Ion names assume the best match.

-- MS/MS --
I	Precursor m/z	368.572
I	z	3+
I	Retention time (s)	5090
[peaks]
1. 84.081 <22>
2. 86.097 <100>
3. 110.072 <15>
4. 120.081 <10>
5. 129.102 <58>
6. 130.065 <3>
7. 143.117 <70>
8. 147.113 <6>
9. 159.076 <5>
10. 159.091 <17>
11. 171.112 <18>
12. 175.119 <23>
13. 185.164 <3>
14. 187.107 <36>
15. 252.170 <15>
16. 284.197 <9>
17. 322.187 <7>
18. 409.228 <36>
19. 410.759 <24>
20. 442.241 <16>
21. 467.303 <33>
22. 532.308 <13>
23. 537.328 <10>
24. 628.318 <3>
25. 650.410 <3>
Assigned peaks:
y(1) +R 175.119
y(3) +PH 409.228
y(4) +K 537.328
y(5) +L 650.410
y(7)²⁺ +GL 410.759
y(8)²⁺ +L 467.303
b(2) +AV 171.112
b(3) +L 284.197
a(2) 143.117
K-NH3 immonium 84.081
L/I immonium 86.097
H immonium 110.072
Possible sequences:
#1 AVLGLLKPHR [99%]
Elemental formula: C51H90N16O11
Calculated monoisotopic mass: 1102.6975 Da
Cleavages seen: 6 of 9
Source protein: Zinc import ATP-binding protein ZnuC (znuC, Q88RL1)
Order taken from the database: A1-V2, G4-L5, P8-H9

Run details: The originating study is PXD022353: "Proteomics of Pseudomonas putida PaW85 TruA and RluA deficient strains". Organism: Pseudomonas putida KT2440. The sample: strain: PaW85 (KT2440 isogenic); material: whole cells; genotype: wild type; medium: M9 glucose + casamino acids; time: mid-log phase. Protease for the digest: trypsin. The experiment used LTQ Orbitrap XL as its mass spectrometer.